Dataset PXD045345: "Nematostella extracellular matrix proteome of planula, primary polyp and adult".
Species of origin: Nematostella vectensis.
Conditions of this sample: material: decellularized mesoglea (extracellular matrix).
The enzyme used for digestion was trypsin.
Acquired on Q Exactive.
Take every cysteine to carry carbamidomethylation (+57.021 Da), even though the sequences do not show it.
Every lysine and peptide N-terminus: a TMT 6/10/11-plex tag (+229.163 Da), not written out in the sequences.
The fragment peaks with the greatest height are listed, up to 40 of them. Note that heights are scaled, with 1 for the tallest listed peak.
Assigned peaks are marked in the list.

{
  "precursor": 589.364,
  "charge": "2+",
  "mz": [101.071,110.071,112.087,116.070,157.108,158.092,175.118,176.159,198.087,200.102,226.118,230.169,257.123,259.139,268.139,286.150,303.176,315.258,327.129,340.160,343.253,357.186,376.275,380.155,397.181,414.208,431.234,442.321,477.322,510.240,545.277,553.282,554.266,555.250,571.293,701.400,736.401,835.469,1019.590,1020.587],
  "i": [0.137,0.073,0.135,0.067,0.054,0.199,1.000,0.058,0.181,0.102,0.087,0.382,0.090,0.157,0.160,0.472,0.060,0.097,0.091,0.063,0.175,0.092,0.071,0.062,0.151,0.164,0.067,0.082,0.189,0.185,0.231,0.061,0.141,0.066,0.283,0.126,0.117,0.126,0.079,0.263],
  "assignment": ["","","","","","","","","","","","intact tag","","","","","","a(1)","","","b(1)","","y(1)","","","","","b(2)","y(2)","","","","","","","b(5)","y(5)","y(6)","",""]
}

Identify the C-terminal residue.
Lysine (K)

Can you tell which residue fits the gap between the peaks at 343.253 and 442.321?
A residue mass of 99.068, that of valine (V), matches the observed gap of 99.068.

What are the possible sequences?
LVGSDTK
Confidence: 95%
Runners-up: none in contention

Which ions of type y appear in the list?
y1, y2, y5 and y6.